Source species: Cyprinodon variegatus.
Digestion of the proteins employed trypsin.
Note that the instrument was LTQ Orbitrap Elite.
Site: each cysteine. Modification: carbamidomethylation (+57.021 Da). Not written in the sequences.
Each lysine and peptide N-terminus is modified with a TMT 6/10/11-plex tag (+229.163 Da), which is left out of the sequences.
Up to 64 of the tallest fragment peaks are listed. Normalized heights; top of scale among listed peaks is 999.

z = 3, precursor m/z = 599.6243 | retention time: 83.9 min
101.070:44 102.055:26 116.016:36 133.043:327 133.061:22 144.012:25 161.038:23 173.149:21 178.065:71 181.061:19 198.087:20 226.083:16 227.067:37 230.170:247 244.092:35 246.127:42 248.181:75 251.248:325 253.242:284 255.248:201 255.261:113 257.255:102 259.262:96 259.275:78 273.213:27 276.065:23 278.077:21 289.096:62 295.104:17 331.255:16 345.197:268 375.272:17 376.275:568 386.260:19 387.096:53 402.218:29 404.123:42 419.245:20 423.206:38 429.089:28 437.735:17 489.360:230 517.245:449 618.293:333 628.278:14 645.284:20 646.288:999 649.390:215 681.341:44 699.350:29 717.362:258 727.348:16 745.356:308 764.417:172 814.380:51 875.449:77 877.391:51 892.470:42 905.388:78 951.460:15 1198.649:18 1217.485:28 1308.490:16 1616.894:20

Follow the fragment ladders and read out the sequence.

The neutral mass is 1795.851 Da for the 3+ precursor at m/z 599.6243.

y ions: C-terminus first, starting mass water plus a proton (19.018):
y1 376.275: +357.257 = K(+229.16)
y2 489.360: +113.085 = L/I
y3 649.390: +160.030 = C(+57.02)
y4 764.417: +115.027 = D
y5 892.470: +128.053 = Q
Going from the last y ion to the whole peptide (MH+): 904.39 = residues not identified by this step

The b series is read from the N-terminus and starts from a proton (1.007):
b1 345.197: +344.190 = D with the terminal +229.16
b2 402.218: +57.021 = G
b3 517.245: +115.027 = D
b4 646.288: +129.043 = E
b5 745.356: +99.068 = V
b6 905.388: +160.032 = C(+57.02)

Match = DGDEVCQDCIK, mass (calc.) = 1795.849 Da. The steps do not tell L from I, so the letters chosen there are not shown by the ladders.

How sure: secure
Labelled peaks:
y1 376.275
y2 489.360
y3 649.390
y4 764.417
y5 892.470
b1 345.197
b2 402.218
b3 517.245
b4 646.288
b5 745.356
b6 905.388
y5-NH3 875.449
y5-H2O^2 437.735
b4-H2O 628.278
b5-H2O 727.348
a4 618.293
a5 717.362
a6 877.391
internal QD 244.092
internal DC 276.065
internal CQ 289.096
internal CQD 404.123
imm. Q 101.070
imm. E 102.055
imm. C(cam) 133.043
tag ion 230.170